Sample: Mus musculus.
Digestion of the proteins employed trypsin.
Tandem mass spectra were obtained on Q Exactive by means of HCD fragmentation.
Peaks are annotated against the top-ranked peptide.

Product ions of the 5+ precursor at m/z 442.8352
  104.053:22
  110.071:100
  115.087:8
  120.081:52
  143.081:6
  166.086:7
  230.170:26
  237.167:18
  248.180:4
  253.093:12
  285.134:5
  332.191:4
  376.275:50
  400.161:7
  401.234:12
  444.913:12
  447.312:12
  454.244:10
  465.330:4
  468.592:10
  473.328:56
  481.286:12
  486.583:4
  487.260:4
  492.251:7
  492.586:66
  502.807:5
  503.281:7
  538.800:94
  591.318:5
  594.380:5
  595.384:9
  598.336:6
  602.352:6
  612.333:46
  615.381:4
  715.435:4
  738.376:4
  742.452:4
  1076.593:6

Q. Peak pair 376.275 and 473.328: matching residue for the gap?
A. Delta = 97.053; match: proline (P) (residue mass 97.053).

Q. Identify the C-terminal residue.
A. K, that is, lysine.

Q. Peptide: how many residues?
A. Number of residues: 14.

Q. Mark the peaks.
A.
  376.275 y1
  473.328 y2
  237.167 y2++
  481.286 b6++
  1076.593 b7
  538.800 b7++
  612.333 b8++
  454.244 b9+++
  738.376 b10++
  492.586 b10+++
  615.381 b3-NH3
  253.093 internal HD
  285.134 internal FH
  400.161 internal DFH
  104.053 imm M
  110.071 imm H
  120.081 imm F
  230.170 cleaved tag

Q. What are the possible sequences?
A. [TMT6plex]-RVFITDDFHDMMPK[TMT6plex] (very high, 99%)

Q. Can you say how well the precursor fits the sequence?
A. The calculated value is m/z 442.8359, and the resulting error is -1.5 ppm.